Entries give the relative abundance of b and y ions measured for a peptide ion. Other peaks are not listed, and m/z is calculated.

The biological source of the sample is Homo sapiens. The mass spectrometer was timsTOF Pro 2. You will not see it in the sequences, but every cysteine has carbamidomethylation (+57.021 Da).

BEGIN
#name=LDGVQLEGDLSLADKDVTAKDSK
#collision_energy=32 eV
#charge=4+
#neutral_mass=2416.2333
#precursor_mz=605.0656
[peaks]
229.118|52.5 (b(2)+)
234.145|45.2 (y(2)+)
349.172|100.0 (y(3)+)
385.208|42.5 (b(4)+)
432.227|48.6 (y(8)++)
477.267|34.1 (y(4)+)
496.275|93.8 (y(9)++)
548.304|20.1 (y(5)+)
553.788|17.9 (y(10)++)
589.307|45.8 (y(11)++)
645.849|55.3 (y(12)++)
649.352|40.2 (y(6)+)
689.365|79.3 (y(13)++)
745.907|67.0 (y(14)++)
748.420|43.6 (y(7)+)
755.393|24.6 (b(7)+)
812.415|27.4 (b(8)+)
831.931|49.2 (y(16)++)
835.418|47.5 (b(16)++)
863.447|36.9 (y(8)+)
896.452|34.1 (y(17)++)
927.442|29.6 (b(9)+)
970.994|52.5 (b(19)++)
991.542|21.2 (y(9)+)
1040.526|33.5 (b(10)+)
1106.569|53.1 (y(10)+)
1127.558|27.9 (b(11)+)
1177.606|46.4 (y(11)+)
1311.679|20.7 (b(13)+)
1426.706|5.0 (b(14)+)
END

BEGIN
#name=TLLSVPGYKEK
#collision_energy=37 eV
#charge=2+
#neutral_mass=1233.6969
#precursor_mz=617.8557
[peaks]
328.223|34.9 (b(3)+)
404.250|27.8 (y(3)+)
415.255|32.9 (b(4)+)
624.335|15.7 (y(5)+)
721.388|100.0 (y(6)+)
820.456|32.2 (y(7)+)
907.488|66.7 (y(8)+)
1020.572|32.2 (y(9)+)
1088.599|28.6 (b(10)+)
END

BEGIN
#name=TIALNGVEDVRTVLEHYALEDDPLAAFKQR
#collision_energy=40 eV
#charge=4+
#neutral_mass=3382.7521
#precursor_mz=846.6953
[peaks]
399.260|57.9 (b(4)+)
645.328|40.0 (y(11)++)
649.378|62.1 (y(5)+)
701.870|100.0 (y(12)++)
720.415|69.5 (y(6)+)
741.420|60.0 (b(14)++)
833.499|42.1 (y(7)+)
930.552|51.6 (y(8)+)
END

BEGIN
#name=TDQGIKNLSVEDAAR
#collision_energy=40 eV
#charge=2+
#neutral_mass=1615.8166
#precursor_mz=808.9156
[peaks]
317.193|83.1 (y(3)+)
402.162|80.5 (b(4)+)
432.220|74.0 (y(4)+)
515.246|45.5 (b(5)+)
561.263|64.9 (y(5)+)
643.341|100.0 (b(6)+)
660.331|79.2 (y(6)+)
747.363|59.7 (y(7)+)
757.384|66.2 (b(7)+)
860.447|27.3 (y(8)+)
870.468|89.6 (b(8)+)
974.490|61.0 (y(9)+)
1102.585|57.1 (y(10)+)
1185.611|62.4 (b(11)+)
1215.669|33.8 (y(11)+)
1272.691|85.7 (y(12)+)
END

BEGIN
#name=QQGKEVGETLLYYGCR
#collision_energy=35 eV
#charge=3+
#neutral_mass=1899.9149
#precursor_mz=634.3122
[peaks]
314.146|39.5 (b(3)+)
392.171|55.1 (y(3)+)
479.235|49.7 (b(9)++)
555.234|100.0 (y(4)+)
592.320|48.7 (b(11)++)
665.827|24.9 (y(11)++)
718.298|85.9 (y(5)+)
727.373|18.9 (b(7)+)
794.395|46.5 (y(13)++)
822.906|47.0 (y(14)++)
831.382|45.4 (y(6)+)
856.416|29.2 (b(8)+)
944.466|24.9 (y(7)+)
957.464|25.4 (b(9)+)
1045.514|41.1 (y(8)+)
1070.548|12.4 (b(10)+)
1231.578|32.4 (y(10)+)
END

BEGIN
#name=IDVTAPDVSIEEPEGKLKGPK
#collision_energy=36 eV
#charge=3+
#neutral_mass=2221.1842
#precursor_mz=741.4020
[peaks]
301.187|46.8 (y(3)+)
328.187|85.7 (b(3)+)
429.234|55.6 (b(4)+)
429.282|7.1 (y(4)+)
500.271|59.5 (b(5)+)
712.351|38.1 (b(7)+)
727.482|55.6 (y(7)+)
755.927|19.0 (y(14)++)
813.441|49.2 (y(15)++)
861.967|93.7 (y(16)++)
897.462|100.0 (b(17)++)
897.486|62.7 (y(17)++)
948.010|69.8 (y(18)++)
953.578|25.4 (y(9)+)
997.544|79.3 (y(19)++)
1055.057|98.4 (y(20)++)
1082.620|37.3 (y(10)+)
1211.663|32.5 (y(11)+)
END

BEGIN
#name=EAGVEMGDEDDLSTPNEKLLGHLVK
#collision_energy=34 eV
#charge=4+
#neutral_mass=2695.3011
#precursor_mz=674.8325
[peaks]
258.108|90.2 (b(3)+)
357.177|53.7 (b(4)+)
486.219|72.4 (b(5)+)
496.324|40.6 (y(4)+)
553.346|78.9 (y(5)+)
617.260|65.0 (b(6)+)
624.377|57.7 (y(11)++)
666.430|95.1 (y(6)+)
674.281|44.7 (b(7)+)
674.901|100.0 (y(12)++)
718.417|87.8 (y(13)++)
774.959|84.6 (y(14)++)
779.514|42.3 (y(7)+)
789.308|45.5 (b(8)+)
832.473|89.5 (y(15)++)
889.986|52.8 (y(16)++)
907.609|48.0 (y(8)+)
918.351|40.6 (b(9)+)
1033.378|9.8 (b(10)+)
1036.651|34.2 (y(9)+)
1040.531|53.7 (y(19)++)
1148.405|52.8 (b(11)+)
1170.573|39.0 (y(21)++)
1247.747|16.3 (y(11)+)
END

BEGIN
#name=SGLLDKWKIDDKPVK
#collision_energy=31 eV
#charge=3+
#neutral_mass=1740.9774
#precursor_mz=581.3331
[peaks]
258.145|25.6 (b(3)+)
293.682|71.9 (y(5)++)
343.234|35.5 (y(3)+)
371.229|69.4 (b(4)+)
407.737|94.2 (y(7)++)
471.329|48.8 (y(4)+)
486.256|65.3 (b(5)+)
521.308|76.9 (b(9)++)
578.822|35.5 (b(10)++)
586.356|58.7 (y(5)+)
614.351|54.5 (b(6)+)
628.872|82.7 (y(10)++)
636.335|66.1 (b(11)++)
686.385|66.1 (y(11)++)
701.383|43.8 (y(6)+)
742.927|89.3 (y(12)++)
798.443|100.0 (b(14)++)
799.469|28.9 (y(13)++)
800.430|65.3 (b(7)+)
814.467|57.9 (y(7)+)
827.980|47.9 (y(14)++)
928.525|45.5 (b(8)+)
942.562|52.9 (y(8)+)
1128.641|38.8 (y(9)+)
1256.736|45.5 (y(10)+)
1371.763|24.8 (y(11)+)
END

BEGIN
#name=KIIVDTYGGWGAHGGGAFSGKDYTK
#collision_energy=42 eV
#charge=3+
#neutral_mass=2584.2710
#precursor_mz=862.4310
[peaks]
242.186|72.9 (b(2)+)
454.339|36.0 (b(4)+)
526.251|9.0 (y(4)+)
537.267|27.9 (y(10)++)
631.332|82.0 (b(12)++)
662.818|77.5 (y(13)++)
726.847|68.5 (y(15)++)
798.399|22.5 (y(7)+)
819.887|57.7 (y(16)++)
820.913|68.5 (b(17)++)
876.908|64.0 (y(18)++)
894.447|64.0 (b(18)++)
945.468|36.0 (y(8)+)
958.440|66.7 (y(19)++)
1008.964|64.0 (y(20)++)
1066.477|100.0 (y(21)++)
1116.011|47.8 (y(22)++)
1172.553|79.3 (y(23)++)
1187.569|53.2 (y(12)+)
1229.095|81.1 (y(24)++)
1261.658|57.7 (b(12)+)
1324.628|39.6 (y(13)+)
END